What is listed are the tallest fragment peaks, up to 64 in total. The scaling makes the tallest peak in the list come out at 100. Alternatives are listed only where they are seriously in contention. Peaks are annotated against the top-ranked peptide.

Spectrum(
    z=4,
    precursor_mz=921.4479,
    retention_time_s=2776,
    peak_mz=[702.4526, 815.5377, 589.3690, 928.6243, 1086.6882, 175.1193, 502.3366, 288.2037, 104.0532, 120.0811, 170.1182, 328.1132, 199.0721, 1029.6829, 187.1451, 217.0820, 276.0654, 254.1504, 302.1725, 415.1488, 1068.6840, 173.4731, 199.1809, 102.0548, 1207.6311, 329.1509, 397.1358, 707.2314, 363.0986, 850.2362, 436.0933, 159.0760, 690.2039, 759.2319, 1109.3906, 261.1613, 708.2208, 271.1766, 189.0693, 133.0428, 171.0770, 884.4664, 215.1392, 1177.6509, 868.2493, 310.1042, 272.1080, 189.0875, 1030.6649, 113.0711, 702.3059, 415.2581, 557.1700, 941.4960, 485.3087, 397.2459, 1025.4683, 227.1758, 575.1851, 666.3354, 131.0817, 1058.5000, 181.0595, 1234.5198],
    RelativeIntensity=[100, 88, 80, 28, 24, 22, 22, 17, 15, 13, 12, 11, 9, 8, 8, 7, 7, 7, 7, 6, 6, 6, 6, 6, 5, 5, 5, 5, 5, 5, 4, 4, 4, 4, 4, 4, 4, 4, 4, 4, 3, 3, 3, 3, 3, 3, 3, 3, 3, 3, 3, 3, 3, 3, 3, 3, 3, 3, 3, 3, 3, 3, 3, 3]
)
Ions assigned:
mz,ion
175.1193,y_1 +R
288.2037,y_2 +I
502.3366,y_3 +K[hydroxyisobutyryl]
589.3690,y_4 +S
702.4526,y_5 +I
815.5377,y_6 +L
928.6243,y_7 +L
1086.6882,y_9 +GT
217.0820,b_2 +ES
708.2208,b_6
868.2493,b_7 +C[Carbamidomethyl]
1109.3906,b_9 +LQ
271.1766,y_2-NH3
485.3087,y_3-NH3
1068.6840,y_9-H2O
199.0721,b_2-H2O
328.1132,b_3-H2O
415.1488,b_4-H2O
690.2039,b_6-H2O
850.2362,b_7-H2O
102.0548,a_1
189.0875,a_2
131.0817,internal GT-CO
159.0760,internal GT
187.1451,internal LT-CO
189.0693,internal GM
199.1809,internal LL-CO
215.1392,internal LT
227.1758,internal LL
276.0654,internal C[Carbamidomethyl]D
302.1725,internal SK[hydroxyisobutyryl]
363.0986,internal SC[Carbamidomethyl]D
397.2459,internal ISK[hydroxyisobutyryl]-H2O
415.2581,internal ISK[hydroxyisobutyryl]
104.0532,imm(M)
120.0811,imm(F)
133.0428,imm(C(cam))
Possible peptides:
  ESESC[Carbamidomethyl]DC[Carbamidomethyl]LQGFQLTHSLGGGTGSGMGTLLISK[hydroxyisobutyryl]IR (40%)

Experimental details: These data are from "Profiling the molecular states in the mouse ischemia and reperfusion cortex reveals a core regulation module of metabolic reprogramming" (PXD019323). This one is from Mus musculus. The proteins underwent trypsin digestion. These are HCD spectra acquired on Q Exactive Plus.